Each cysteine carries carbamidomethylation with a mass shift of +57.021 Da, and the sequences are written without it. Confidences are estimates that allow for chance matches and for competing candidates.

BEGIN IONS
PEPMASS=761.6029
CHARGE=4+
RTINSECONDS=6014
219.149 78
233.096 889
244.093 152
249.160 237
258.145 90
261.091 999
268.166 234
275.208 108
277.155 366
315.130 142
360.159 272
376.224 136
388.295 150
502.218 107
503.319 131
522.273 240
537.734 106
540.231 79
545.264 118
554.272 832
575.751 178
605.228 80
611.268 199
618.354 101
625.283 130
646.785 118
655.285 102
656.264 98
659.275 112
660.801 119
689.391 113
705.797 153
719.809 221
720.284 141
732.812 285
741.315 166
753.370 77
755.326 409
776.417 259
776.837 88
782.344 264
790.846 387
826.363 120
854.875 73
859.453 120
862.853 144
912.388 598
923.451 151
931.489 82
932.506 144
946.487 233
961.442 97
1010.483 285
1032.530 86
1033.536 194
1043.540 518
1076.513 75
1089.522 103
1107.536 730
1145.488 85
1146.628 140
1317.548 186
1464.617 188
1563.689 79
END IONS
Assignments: no ion series assigned
Shortlist: not identified

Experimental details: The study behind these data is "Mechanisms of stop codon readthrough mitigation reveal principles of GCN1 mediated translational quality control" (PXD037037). The study's record names Caenorhabditis elegans and Homo sapiens. For digestion, trypsin was used. The spectra come from Q Exactive HF, and fragmentation was by HCD.